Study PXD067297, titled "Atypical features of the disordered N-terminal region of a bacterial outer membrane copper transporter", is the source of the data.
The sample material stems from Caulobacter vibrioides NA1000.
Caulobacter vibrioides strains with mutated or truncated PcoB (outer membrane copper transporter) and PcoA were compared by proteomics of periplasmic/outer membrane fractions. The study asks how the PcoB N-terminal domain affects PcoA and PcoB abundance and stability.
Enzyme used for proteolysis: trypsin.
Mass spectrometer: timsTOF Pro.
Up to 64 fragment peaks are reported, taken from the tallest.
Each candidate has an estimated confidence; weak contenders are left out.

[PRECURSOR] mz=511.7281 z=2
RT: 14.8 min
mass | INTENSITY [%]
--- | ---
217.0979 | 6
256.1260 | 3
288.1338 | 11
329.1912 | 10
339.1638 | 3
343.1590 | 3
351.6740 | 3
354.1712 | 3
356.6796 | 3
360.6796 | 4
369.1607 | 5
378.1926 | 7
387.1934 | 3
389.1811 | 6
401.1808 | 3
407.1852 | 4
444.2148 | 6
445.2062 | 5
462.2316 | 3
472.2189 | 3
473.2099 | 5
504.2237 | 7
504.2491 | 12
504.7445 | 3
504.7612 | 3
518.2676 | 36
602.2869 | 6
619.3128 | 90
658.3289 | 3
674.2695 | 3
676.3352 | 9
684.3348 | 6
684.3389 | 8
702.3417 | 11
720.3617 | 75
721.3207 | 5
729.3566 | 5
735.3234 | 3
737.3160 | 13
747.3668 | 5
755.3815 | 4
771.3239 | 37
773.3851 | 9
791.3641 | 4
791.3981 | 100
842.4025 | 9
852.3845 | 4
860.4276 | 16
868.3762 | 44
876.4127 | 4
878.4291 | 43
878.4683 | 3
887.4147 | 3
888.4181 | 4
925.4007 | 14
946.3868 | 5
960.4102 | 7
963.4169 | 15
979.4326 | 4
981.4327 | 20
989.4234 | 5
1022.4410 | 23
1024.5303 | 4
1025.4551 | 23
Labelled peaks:
- 329.19: y3
- 444.21: y4
- 674.27: y6
- 771.32: y7
- 868.38: y8
- 925.40: y9
Sequence: PGPPDDDGPR (90%)
Modifications: none | Molecular formula: C42H63N13O17 | Monoisotopic mass: 1021.4465 Da | Precursor error: -4.7 ppm | Share of listed intensity explained: 14% | Bond coverage: 6 of 9 | Species: Caulobacter vibrioides | Order not fixed by the main ion series: G8-R10